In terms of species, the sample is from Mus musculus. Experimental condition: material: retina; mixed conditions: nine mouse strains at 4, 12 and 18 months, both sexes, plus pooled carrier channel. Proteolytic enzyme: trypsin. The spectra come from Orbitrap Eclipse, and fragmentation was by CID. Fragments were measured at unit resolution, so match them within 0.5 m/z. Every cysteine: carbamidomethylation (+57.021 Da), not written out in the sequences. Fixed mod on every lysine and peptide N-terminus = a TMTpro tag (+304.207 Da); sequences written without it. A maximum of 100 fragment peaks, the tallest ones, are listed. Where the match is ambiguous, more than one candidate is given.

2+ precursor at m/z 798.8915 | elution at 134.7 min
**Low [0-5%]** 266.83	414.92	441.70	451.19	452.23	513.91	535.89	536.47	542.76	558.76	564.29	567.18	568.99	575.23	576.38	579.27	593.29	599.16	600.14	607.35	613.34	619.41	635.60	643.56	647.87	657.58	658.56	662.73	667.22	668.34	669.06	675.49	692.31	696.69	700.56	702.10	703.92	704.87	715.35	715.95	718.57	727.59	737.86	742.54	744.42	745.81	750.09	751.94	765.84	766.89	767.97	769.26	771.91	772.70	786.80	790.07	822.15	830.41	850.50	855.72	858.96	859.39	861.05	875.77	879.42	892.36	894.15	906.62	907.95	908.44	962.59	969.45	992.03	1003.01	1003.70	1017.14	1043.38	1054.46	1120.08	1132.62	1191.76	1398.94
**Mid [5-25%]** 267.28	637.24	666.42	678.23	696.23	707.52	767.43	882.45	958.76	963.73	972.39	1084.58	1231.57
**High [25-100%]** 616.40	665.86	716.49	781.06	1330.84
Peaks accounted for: [(267.28, "y2 +TF"), (715.35, "y6"), (567.18, "b2 +FD"), (696.23, "b3 +E"), (882.45, "b5 +VS"), (969.45, "b6 +S"), (1084.58, "b7 +D"), (1231.57, "b8 +F"), (1330.84, "b9 +V"), (767.43, "a4")]
Sequence: FDEVSSDFVTF (secure)
Elemental formula: C68[13C]7H106N12[15N]2O24
Monoisotopic mass: 1595.7680 Da
Explained intensity: 23%
Bonds covered: 7 of 10
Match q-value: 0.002
Cleavage: one end was not made by the enzyme
Order not shown by the fragments: F1-D2, V4-S5, T10-F11